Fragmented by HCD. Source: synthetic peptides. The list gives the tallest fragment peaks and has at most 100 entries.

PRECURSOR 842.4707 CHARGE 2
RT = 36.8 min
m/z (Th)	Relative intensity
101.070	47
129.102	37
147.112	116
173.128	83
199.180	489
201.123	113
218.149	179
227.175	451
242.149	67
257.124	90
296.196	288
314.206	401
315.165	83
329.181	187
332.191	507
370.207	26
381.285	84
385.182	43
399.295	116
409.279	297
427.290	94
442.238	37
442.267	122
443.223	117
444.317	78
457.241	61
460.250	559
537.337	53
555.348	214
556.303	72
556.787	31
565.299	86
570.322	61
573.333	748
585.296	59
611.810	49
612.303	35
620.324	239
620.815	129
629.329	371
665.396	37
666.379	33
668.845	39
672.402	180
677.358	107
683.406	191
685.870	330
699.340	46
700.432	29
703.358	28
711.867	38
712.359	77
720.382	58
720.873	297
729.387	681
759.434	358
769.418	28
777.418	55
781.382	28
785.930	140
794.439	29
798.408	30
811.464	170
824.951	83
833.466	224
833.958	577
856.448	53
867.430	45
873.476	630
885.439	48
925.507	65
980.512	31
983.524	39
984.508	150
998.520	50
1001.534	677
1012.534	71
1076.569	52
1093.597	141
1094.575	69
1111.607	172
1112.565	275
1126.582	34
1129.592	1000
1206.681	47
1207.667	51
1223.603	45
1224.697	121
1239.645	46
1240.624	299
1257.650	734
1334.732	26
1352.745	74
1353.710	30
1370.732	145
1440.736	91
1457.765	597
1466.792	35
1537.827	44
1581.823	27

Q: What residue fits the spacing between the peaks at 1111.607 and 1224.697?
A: They sit 113.090 apart, and that matches leucine or isoleucine (L/I) (residue mass 113.084).

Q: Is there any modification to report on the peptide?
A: Nope.

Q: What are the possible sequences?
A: IISLQQQNSVLQNAK
Conf.: 99%
Competing matches: nothing close

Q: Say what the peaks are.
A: Q immonium (101.070); y1-H2O (129.102); y1 (147.112); a2 (199.180); y2-NH3 (201.123); y2 (218.149); b2 (227.175); internal LQ (242.149); internal QQ (257.124); b3-H2O (296.196); b3 (314.206); y3-NH3 (315.165); internal SLQ (329.181); y3 (332.191); internal LQQ (370.207); internal QQQ (385.182); a4 (399.295); b4-H2O (409.279); b4 (427.290); y4-H2O (442.238); internal ISLQ (442.267); y4-NH3 (443.223); internal SLQQ (457.241); y4 (460.250); b5-H2O (537.337); b5 (555.348); y5-NH3 (556.303); y10-NH3^2 (556.787); y10^2 (565.299); y5 (573.333); y11-H2O^2 (620.324); y11-NH3^2 (620.815); y11^2 (629.329); b6-H2O (665.396); b6-NH3 (666.379); y6 (672.402); y12-NH3^2 (677.358); b6 (683.406); y12^2 (685.870); y13-H2O^2 (720.382); y13-NH3^2 (720.873); y13^2 (729.387); y7 (759.434); y14-NH3^2 (777.418); y14^2 (785.930); b7-NH3 (794.439); b7 (811.464); p-H2O^2 (833.466); p-NH3^2 (833.958); y8-NH3 (856.448); y8 (873.476); b8 (925.507); y9-H2O (983.524); y9-NH3 (984.508); y9 (1001.534); b9 (1012.534); b10-H2O (1093.597); b10-NH3 (1094.575); b10 (1111.607); y10-NH3 (1112.565); y10 (1129.592); b11-H2O (1206.681); b11-NH3 (1207.667); b11 (1224.697); y11-H2O (1239.645); y11-NH3 (1240.624); y11 (1257.650); b12-H2O (1334.732); b12 (1352.745); y12-NH3 (1353.710); y12 (1370.732); y13-NH3 (1440.736); y13 (1457.765); b13 (1466.792); b14 (1537.827)

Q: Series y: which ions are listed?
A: y1, y2, y3, y4, y5, y6, y7, y8, y9, y10, y11, y12, y13 and y14.

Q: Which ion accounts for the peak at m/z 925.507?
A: m/z 925.507 = b8; the first 8 residues (IISLQQQN), charge 1+.

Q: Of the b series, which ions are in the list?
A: b2, b3, b4, b5, b6, b7, b8, b9, b10, b11, b12, b13 and b14.

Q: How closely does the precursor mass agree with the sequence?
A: m/z calculated: 842.4730. Resulting error: -2.8 ppm.